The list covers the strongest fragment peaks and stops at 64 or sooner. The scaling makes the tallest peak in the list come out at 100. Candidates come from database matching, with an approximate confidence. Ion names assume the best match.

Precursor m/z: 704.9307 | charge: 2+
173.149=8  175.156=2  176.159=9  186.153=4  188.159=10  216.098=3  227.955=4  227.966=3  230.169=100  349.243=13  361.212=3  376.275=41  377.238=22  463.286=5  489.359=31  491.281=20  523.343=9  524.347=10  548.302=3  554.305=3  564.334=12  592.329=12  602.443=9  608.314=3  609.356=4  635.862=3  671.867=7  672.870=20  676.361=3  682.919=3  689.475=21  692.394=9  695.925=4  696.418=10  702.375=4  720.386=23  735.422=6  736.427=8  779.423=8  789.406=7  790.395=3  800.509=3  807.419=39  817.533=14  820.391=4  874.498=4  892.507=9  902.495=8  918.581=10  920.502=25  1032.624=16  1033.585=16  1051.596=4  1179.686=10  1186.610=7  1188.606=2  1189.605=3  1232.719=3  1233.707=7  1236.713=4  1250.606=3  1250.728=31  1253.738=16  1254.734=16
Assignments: 376.275 -> y1, 489.359 -> y2, 602.443 -> y3, 689.475 -> y4, 817.533 -> y5, 918.581 -> y6, 1032.624 -> y7, 377.238 -> b1, 491.281 -> b2, 592.329 -> b3, 720.386 -> b4, 807.419 -> b5, 920.502 -> b6, 1033.585 -> b7, 800.509 -> y5-NH3, 702.375 -> b4-H2O, 789.406 -> b5-H2O, 790.395 -> b5-NH3, 902.495 -> b6-H2O, 349.243 -> a1, 463.286 -> a2, 564.334 -> a3, 692.394 -> a4, 779.423 -> a5, 892.507 -> a6, 695.925 -> p-H2O(2+), 696.418 -> p-NH3(2+), 216.098 -> NT internal, 230.169 -> whole tag
Ranked matches:
  [+229.1629]-FNTQSIIK[+229.1629] (prob. 0.99)
Mods: a TMT 6/10/11-plex tag on the N-terminus and a TMT 6/10/11-plex tag on K8
Elemental formula: C59[13C]8H111N13[15N]2O17
Calculated monoisotopic mass: 1407.8491 Da
Precursor error: -1.6 ppm
Bond coverage: 7 of 7
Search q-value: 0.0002
Order taken from the database: none

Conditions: In terms of species, the sample is from Drosophila melanogaster. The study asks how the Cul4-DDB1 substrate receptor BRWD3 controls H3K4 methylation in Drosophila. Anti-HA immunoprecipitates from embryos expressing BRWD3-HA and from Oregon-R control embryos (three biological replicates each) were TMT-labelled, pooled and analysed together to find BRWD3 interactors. Conditions of this sample: material: embryos; time: 18-24 h after egg laying; extract: anti-HA immunoprecipitation; mixed conditions: BRWD3-HA IP and Oregon-R control IP, 3 replicates each. Peptides were generated by digestion with trypsin. Instrument and fragmentation method: Orbitrap Fusion, HCD.